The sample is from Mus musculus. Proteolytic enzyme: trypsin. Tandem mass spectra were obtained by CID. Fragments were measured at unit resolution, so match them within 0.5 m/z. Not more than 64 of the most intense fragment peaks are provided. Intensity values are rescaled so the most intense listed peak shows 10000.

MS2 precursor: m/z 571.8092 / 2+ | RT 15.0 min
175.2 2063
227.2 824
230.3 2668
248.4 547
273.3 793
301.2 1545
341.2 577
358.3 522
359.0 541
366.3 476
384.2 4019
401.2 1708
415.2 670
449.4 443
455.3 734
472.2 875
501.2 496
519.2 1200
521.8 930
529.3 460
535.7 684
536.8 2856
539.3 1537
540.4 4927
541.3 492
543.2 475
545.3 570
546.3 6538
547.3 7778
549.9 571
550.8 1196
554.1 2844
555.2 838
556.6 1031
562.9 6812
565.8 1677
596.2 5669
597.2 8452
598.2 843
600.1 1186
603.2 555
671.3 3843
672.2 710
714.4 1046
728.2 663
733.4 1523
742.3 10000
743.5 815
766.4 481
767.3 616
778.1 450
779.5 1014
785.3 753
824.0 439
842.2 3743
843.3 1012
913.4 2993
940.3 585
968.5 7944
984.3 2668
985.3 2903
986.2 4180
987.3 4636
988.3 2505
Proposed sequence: [TMT6plex]-AGGGGAAAPER
Match confidence: 99%
Molecular formula: C44[13C]4H80N15[15N]O16 | Precursor error: -0.4 ppm | Bond coverage: 8 of 10 | Protein: Protein spire homolog 2 (Spire2, Q8K1S6) | Location: 4-14 | Measured neutral mass: 1141.604 Da | Residues the ladder does not order: P9-E10
Ions assigned: 742.3 (b8); 968.5 (b10); 562.9 (prec-H2O++); 671.3 (y7); 842.2 (y10); 175.2 (y1); 401.2 (y3); 301.2 (b1); 600.1 (b6); 843.3 (y10 13C); 472.2 (y4 or b4); 743.5 (b8 13C); 273.3 (a1); 785.3 (y9); 672.2 (y7 13C); 415.2 (b3); 728.2 (y8); 767.3 (y9-H2O); 358.3 (b2); 501.2 (a5); 543.2 (y5); 529.3 (b5)